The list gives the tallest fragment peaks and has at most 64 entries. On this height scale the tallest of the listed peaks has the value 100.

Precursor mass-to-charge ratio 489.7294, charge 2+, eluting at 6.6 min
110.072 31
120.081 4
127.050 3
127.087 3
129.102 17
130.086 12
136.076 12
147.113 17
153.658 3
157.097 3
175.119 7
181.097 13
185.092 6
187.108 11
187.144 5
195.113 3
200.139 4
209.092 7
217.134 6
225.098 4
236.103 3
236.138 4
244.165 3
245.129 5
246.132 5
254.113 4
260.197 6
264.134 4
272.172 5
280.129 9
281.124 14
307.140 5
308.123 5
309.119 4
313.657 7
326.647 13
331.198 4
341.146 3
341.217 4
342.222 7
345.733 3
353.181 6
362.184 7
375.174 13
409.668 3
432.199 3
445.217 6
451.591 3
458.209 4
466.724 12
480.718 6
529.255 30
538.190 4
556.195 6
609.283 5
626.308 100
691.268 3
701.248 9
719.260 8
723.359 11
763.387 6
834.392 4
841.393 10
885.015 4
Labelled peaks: y1 +K (147.113); y2 +L (260.197); y7 (841.393); b2 +HS (225.098); b5 +DES (556.195); b6 +Y (719.260); y1-H2O (129.102); y1-NH3 (130.086); b5-H2O (538.190); b6-H2O (701.248); a6 (691.268); precursor-H2O 2+ (480.718); H immonium (110.072); Y immonium (136.076)
Call: HSDESYLK
Match confidence: very strong, 98%
Formula: C42H63N11O16
Calculated mass: 977.4454 Da
Precursor error: -1.2 ppm
Matched intensity: 26%
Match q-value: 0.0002
Protein: Isoleucine--tRNA ligase, cytoplasmic (ILS1, P09436)
Residues: 856-863
Measured neutral mass: 977.444 Da
Specificity: one end was not made by the enzyme

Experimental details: The sample was taken from Saccharomyces cerevisiae. Sample details: material: affinity-purified protein complexes from cell lysate; medium: YPD rich medium; time: grown to OD600 1.0; extract: anti-FLAG or IgG bead affinity purification, on-bead trypsin digest. The digest was prepared with trypsin. Which instrument and fragmentation? Q Exactive HF and HCD.